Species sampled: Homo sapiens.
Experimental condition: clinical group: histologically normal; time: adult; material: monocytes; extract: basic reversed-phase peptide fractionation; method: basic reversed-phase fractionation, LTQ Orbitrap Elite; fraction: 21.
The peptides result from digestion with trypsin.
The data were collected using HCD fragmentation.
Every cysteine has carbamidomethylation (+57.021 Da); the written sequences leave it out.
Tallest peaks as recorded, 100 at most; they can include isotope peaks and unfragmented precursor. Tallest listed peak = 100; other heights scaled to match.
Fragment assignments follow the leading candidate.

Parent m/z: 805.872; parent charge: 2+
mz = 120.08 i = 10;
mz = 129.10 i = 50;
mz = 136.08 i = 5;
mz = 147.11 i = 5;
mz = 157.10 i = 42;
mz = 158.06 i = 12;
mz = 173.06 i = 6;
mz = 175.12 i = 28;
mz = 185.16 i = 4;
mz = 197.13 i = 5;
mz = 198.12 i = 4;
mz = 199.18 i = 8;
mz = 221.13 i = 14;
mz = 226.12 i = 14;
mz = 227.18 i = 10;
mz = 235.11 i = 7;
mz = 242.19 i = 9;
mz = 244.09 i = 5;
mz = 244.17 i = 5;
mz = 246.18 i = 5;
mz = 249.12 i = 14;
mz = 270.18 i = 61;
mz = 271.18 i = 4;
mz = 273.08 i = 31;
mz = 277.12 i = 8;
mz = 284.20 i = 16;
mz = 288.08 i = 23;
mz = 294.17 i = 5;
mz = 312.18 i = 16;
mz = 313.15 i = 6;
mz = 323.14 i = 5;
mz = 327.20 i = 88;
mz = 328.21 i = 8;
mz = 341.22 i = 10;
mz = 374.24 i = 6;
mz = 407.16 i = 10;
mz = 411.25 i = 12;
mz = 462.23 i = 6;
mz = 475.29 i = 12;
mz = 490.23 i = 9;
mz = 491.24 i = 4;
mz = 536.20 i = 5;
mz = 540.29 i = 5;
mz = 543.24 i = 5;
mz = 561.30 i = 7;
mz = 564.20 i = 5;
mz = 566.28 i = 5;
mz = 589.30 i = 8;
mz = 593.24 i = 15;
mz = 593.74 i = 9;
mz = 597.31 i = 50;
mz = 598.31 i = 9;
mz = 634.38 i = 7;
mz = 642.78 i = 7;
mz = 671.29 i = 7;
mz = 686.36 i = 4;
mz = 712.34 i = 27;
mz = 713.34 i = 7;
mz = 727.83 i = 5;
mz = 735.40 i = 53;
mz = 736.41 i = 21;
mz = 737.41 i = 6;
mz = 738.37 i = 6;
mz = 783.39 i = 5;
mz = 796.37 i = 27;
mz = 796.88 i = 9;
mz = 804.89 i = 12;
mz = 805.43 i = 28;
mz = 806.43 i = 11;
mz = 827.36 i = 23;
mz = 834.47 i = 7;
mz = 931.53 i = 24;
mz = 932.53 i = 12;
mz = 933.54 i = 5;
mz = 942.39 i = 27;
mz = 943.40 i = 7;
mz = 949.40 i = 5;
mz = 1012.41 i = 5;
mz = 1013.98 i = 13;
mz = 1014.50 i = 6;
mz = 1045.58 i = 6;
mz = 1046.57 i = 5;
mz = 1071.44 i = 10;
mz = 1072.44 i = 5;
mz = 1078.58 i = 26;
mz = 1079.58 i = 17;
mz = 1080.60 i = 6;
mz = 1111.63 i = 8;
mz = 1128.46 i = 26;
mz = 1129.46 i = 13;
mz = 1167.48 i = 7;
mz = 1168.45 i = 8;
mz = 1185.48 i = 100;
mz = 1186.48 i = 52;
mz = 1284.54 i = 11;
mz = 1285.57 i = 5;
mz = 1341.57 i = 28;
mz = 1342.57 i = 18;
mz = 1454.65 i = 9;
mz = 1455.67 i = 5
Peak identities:
  1185.48 y11
  327.20 b3
  270.18 b2
  1186.48 y11 isotope
  597.31 y5
  129.10 a1
  157.10 b1
  175.12 y1
  1341.57 y13
  712.34 y6
  942.39 y8
  1128.46 y10
  827.36 y7
  288.08 int DDG
  1342.57 y13 isotope
  312.18 y2
  593.24 y11++
  1129.46 y10 isotope
  411.25 y3
  1284.54 y12
  1071.44 y9
  242.19 a2
  1454.65 y14
  593.74 y11++ isotope
  598.31 y5 isotope
  328.21 b3 isotope
  1168.45 y11-NH3
  713.34 y6 isotope
  642.78 y12++
  943.40 y8 isotope
  671.29 y13++
  173.06 int DG
  540.29 y4
  294.17 y2-H2O
  244.09 int GGE
  727.83 y14++
  1072.44 y9 isotope
  271.18 b2 isotope
Best candidate: (carb)-ILGVGGEDDDGEVHR
Estimated probability: 99%
Modified residues: carbamylation on the N-terminus; Theoretical neutral mass: 1609.7332 Da; Backbone bonds with an ion: 14 of 14; Protein: Tumor protein p53-inducible protein 11 (TP53I11, O14683); Residues: 27-41